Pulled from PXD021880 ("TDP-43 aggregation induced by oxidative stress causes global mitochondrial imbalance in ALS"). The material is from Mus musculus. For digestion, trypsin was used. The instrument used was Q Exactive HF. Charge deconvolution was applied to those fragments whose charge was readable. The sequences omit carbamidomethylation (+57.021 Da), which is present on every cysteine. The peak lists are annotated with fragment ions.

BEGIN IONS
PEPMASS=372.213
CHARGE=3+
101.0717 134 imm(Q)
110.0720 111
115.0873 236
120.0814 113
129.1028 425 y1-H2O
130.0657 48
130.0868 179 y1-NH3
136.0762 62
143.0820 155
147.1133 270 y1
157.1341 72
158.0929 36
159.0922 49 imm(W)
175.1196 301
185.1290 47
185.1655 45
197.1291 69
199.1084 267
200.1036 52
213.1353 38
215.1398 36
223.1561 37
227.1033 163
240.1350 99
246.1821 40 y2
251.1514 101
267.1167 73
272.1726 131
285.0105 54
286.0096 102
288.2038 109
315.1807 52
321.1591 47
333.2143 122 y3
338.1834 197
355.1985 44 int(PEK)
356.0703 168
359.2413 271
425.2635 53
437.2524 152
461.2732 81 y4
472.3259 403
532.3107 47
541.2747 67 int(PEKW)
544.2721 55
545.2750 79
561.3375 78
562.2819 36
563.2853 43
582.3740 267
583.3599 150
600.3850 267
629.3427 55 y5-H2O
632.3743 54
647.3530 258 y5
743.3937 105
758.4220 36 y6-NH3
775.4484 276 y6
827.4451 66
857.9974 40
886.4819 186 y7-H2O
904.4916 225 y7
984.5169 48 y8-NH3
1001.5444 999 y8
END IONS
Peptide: LPEKWQSVK, 99%
PTMs: none
Theoretical neutral mass: 1113.6182 Da
Share of listed intensity explained: 40%
Backbone bonds with an ion: 8 of 8
Protein match: Ribosomal L1 domain-containing protein 1 (Rsl1d1, Q8BVY0)
Measured neutral mass: 1113.617 Da
Order not shown by the fragments: none